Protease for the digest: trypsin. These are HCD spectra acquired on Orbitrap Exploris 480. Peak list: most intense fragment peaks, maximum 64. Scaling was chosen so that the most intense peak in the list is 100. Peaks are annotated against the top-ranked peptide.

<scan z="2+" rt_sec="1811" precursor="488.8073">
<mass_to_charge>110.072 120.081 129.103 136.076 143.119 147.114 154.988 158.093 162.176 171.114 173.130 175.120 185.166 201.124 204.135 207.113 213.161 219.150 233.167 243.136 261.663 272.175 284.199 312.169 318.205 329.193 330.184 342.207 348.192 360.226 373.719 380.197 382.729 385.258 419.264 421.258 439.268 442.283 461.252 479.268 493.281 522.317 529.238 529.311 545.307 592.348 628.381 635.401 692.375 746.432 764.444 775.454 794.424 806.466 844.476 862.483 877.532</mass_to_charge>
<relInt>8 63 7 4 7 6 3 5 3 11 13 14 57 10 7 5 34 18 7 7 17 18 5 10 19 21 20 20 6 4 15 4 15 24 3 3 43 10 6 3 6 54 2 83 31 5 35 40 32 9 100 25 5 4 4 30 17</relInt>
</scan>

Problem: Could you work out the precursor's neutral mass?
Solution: It is 975.600 Da, since (m/z − 1.00728) × 2 gives that value.

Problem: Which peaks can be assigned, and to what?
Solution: 175.120 y(1) +R; 272.175 y(2) +P; 385.258 y(3) +L; 522.317 y(4) +H; 261.663 y(4)++; 635.401 y(5) +L; 318.205 y(5)++; 764.444 y(6) +E; 382.729 y(6)++; 877.532 y(7) +L; 439.268 y(7)++; 213.161 b(2) +VL; 342.207 b(3) +E; 592.348 b(5) +LH; 158.093 y(1)-NH3; 746.432 y(6)-H2O; 373.719 y(6)-H2O++; 185.166 a(2); 243.136 int(LE); 380.197 int(ELH); 493.281 int(LELH); 110.072 immonium H

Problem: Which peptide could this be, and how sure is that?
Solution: VLELHLPR (90%)

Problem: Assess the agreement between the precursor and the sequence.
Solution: The calculated m/z equals 488.8006; accordingly, the error equals +13.8 ppm.

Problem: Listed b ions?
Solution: b2, b3 and b5.

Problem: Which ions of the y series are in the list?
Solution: y1, y2, y3, y4, y5, y6 and y7.

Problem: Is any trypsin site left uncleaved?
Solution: None present.